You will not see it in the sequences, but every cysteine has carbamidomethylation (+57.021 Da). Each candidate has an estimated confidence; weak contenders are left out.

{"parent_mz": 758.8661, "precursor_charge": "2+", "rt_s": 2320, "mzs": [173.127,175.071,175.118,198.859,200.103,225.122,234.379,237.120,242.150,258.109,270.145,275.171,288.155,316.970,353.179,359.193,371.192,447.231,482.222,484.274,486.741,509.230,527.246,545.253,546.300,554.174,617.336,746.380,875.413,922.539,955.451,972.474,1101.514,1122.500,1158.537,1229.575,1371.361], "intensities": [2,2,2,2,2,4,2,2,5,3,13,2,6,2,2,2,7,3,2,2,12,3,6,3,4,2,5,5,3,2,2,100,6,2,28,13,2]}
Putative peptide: SSLAGEPEEAVNASR (99%)
Calculated monoisotopic mass: 1515.7165 Da; Precursor error: +0.7 ppm; Bonds covered: 11 of 14; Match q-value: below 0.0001; Organism: Toxoplasma gondii; Stretches of unproven order: N12-S14
Interpreted peaks: b2 at 175.071; y1 at 175.118; int LAG at 242.150; int AGE at 258.109; b3-H2O at 270.145; b3 at 288.155; b4 at 359.193; int LAGE at 371.192; y4 at 447.231; y9^2 at 486.741; b6-H2O at 527.246; b6 at 545.253; y5 at 546.300; y6 at 617.336; y7 at 746.380; y8 at 875.413; y9-NH3 at 955.451; y9 at 972.474; y10 at 1101.514; y11 at 1158.537; y12 at 1229.575

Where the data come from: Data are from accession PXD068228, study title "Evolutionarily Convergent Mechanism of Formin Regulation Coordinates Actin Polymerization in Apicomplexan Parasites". The sample was taken from Toxoplasma gondii ME49. Recorded for this sample: strain: ME49; extract: in-gel tryptic digest. The protease here was trypsin. MS instrument: Orbitrap Eclipse.